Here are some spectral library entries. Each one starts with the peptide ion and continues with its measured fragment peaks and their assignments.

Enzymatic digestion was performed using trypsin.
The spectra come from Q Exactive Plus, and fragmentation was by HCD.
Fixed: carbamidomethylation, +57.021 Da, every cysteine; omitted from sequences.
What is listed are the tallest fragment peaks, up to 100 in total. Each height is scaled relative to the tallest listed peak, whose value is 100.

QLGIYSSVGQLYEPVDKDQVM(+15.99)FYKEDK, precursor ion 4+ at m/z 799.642
120.0811 22 imm(F)
129.0658 13
129.1025 21 y1-18
136.0758 49 imm(Y)
143.1179 19
147.1125 10 y1
163.0869 11
169.1335 13
175.0714 5
175.1195 22
182.0448 19
186.0874 19
187.1075 5
196.1441 7
197.1286 28
214.1550 40 a2
224.1384 6 b2-18
225.1233 10 b2-17
228.1343 6
229.1190 6
229.1549 100
232.1400 6
242.1499 29 b2
249.1591 5
254.1495 14
262.1491 18
263.0700 51
288.2022 19
293.1131 6
299.1722 14 b3
312.1561 12 int. PVD
367.2341 19
371.1948 5
371.2405 5
372.1905 6 int. KDQ
376.1533 39
395.2270 5 b4-17
415.7240 5
430.2668 7
447.1909 16
458.3099 35
517.7722 17
519.2772 12 y4
557.3812 28
564.2738 7
573.2969 15
600.2943 7
630.3392 12
655.2961 7
656.3256 8
656.4445 29
667.3611 22
682.3389 6 y5
731.3745 12 b7-18
749.3666 13 y12-64^2+
760.4152 13
763.4357 7
781.3765 14 y12^2+
784.5084 14
790.3812 17
793.0578 12
829.4076 11 y6
830.4334 5 b8-18
839.4185 6
847.4249 22 y14-64^2+
870.4219 7 y14-18^2+
875.4485 22
879.4250 59 y14^2+
898.5449 17
902.9407 11
905.4726 6 b9
908.9527 6
912.4383 15
934.9420 12 y15-18^2+
935.4451 18 y15-17^2+
944.4504 5
976.4538 7 y7
993.4725 6 y16-64^2+
998.5232 6
1015.5179 19 b10-18
1021.4822 6
1022.5146 27
1025.4609 50 y16^2+
1033.5258 6 b10
1034.5372 14
1035.5155 5
1050.5110 7
1077.0190 12
1082.0195 12 y17^2+
1110.5789 12 b20^2+
1133.5593 25
1139.5608 6
1142.5551 12 y19-64^2+
1150.5701 14
1174.5704 11 y19^2+
1221.6158 18
1254.6063 6 y10-64
1255.6005 6 y10-64 isotope
1262.6830 12
1368.6847 7
How sure: confident, 99%

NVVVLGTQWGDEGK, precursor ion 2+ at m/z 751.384
127.0866 6
129.1020 4 y1-18
136.0754 4
141.1022 9
147.1125 2 y1
169.0975 9
171.1492 13 int. VV-28
175.1190 1
185.1649 2 int. VL-28
186.1237 100 a2
197.1277 1
199.1438 11 int. VV
201.0876 1
204.1344 8 y2
213.1595 3 int. VL
214.1186 94 b2
228.1345 5
242.1501 1
249.1596 3
254.1495 3
268.1650 3
269.1228 1 int. GTQ-18
277.1546 1
285.1920 6 a3
287.1342 1 int. GTQ
293.1123 1
295.1757 4 b3-18
296.1604 5 b3-17
298.2121 1 int. VVV
302.0979 1 int. GDE
312.2280 1 int. VVL
313.1869 93 b3
315.1681 6 y3-18
327.2014 5
333.1761 11 y3
363.2020 3
367.2351 1
381.2497 2
382.2090 1
384.2625 1 a4
391.1974 4
395.2284 3 b4-17
398.2753 3
412.2557 24 b4
426.2700 6
448.2030 5 y4
470.1639 1
473.2130 1 int. GTQW
476.2843 2
480.3188 1
487.1988 1
500.2518 6
505.2252 27 y5
525.3380 4 b5
536.7551 4 y10-18^2+
542.3282 3
545.7610 3 y10^2+
586.2935 1 y11-18^2+
627.2473 2
645.2628 1
660.3484 1
673.2881 3 y6-18
685.3672 1
691.3038 39 y6
756.2950 1
758.3415 3
784.4333 1
801.3510 3 y7-18
802.3345 10 y7-17
819.3599 6 y7
869.3781 1
887.3774 1
902.4351 3
920.4084 13 y8
959.4201 11 y9-18
977.4316 65 y9
982.4772 1
999.4987 33
1072.5052 8 y10-18
1090.5155 48 y10
1171.5699 5 y11-18
1189.5828 36 y11
1226.6215 4
1270.6353 3 y12-18
1288.6506 24 y12
How sure: confident, 99%

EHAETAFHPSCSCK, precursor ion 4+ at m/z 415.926
120.0810 8 imm(F)
129.1022 19 y1-18
130.0865 4 y1-17
133.0426 7 imm(C(cam))
136.0757 6
147.1127 13 y1
157.0971 4 int. PS-28
166.0612 16
167.0813 5 int. PS-18
175.1197 7
185.0923 6 int. PS
188.0921 6
199.1801 14
209.1039 4 int. HA
212.1180 5
221.1026 26
243.6084 13
249.0982 65 b2-18
252.6141 16
257.1395 21 int. FH-28
267.1088 32 b2
285.1350 64 int. FH
288.1315 4
307.1430 17 y2
320.1355 42
338.1452 25 b3
345.1242 4 int. PSC
345.9762 17
356.1724 15 int. AFH
369.6493 13 y6^2+
394.1755 21 y3
429.1706 6 y7-18^2+
438.1795 18 y7^2+
449.1802 7 b4-18
467.1913 8 b4
514.2114 5
532.2175 6
547.2311 5 y9^2+
550.2251 15 b5-18
554.2047 15 y4
568.2369 8 b5
604.3428 6
610.2032 5
641.2383 17 y5
738.2913 100 y6
814.8358 4
891.9031 4
How sure: confident, 99%

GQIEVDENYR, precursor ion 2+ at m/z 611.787
129.0661 11
129.1025 4
130.0862 1
136.0755 4 imm(Y)
141.0659 7
143.1177 1
147.1127 4
152.0343 9
158.0925 6 a2
169.0609 39 b2-17
172.0718 3
175.1190 12 y1
176.0202 2
181.0611 1
183.1126 3
186.0874 100 b2
196.1448 2
197.1285 7
199.0716 3
201.1238 2
211.1081 1
212.0410 7
215.1389 10 int. IE-28
217.0820 2 int. DE-28
227.0664 5 int. DE-18
240.1344 3
243.1340 16 int. IE
245.0758 4 int. DE
254.1500 9
271.1769 1 a3
282.1449 2 b3-17
285.1559 3
297.1194 3
299.1715 10 b3
314.1465 2
315.1302 3
321.1566 3 y2-17
335.0990 2
336.1302 2
338.1819 5 y2
353.1093 4
353.1494 1
365.1835 2
370.1345 3
371.1672 25
380.1210 3
383.1928 3
398.1318 8
400.2207 2 a4
411.1854 4 b4-17
428.2148 3 b4
435.1980 3 y3-17
448.1835 2
452.2252 12 y3
466.1917 6
482.2587 1
483.2188 4
484.2521 24
494.2367 2
511.2150 14
563.2559 4 y4-18
564.2512 2
574.2733 3 y9-18^2+
579.2782 2
581.2677 39 y4
582.1996 1
597.3394 7
679.2742 2 y5-17
695.2866 2
696.2944 45 y5
711.3807 1
768.4003 8
795.3630 65 y6
809.4973 2
883.4292 3
906.3949 12 y7-18
924.4050 83 y7
994.4597 7
1012.4688 7
1037.4896 58 y8
How sure: confident, 99%

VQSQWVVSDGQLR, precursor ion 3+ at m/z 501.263
120.0809 3
130.0656 18
136.0755 3
157.0612 3
158.0926 3 y1-17
159.0921 24 imm(W)
159.1125 4
171.1500 3
175.0710 3 int. SD-28
175.1191 16 y1
184.1119 2
186.0878 3 int. GQ
203.0661 4 int. SD
206.1484 2
211.1071 3 b2-17
216.0989 15 int. QS
226.1080 4
228.1350 23 b2
231.1133 11
243.1342 38
258.1610 3 int. WV-28
259.1069 4
271.1765 4 y2-17
286.1550 4 int. WV
288.2021 3 y2
301.1592 8
306.6446 2
315.1555 9
326.1475 2 int. QSQ-18
344.1566 6 int. QSQ
344.1960 4
350.6946 2
370.1349 3
372.1913 9
374.1824 2
388.1461 3 int. SDGQ
402.1765 12 int. SQW
414.2143 4 int. QWV
416.2591 2 y3
425.2140 11 b4-18
443.2246 12 b4
473.2838 68 y4
483.2314 7
513.2102 4
582.3003 2
584.2878 2
588.3093 29 y5
600.3163 2
601.3099 10 a5
611.2935 4 b5-18
612.2842 7 b5-17
629.3066 32 b5
657.3290 7 y6-18
658.3217 4 y6-17
675.3419 100 y6
700.3793 2 a6
710.3619 3 b6-18
728.3751 9 b6
756.4030 4 y7-18
774.4096 75 y7
827.3712 2
873.4781 4 y8
How sure: confident, 99%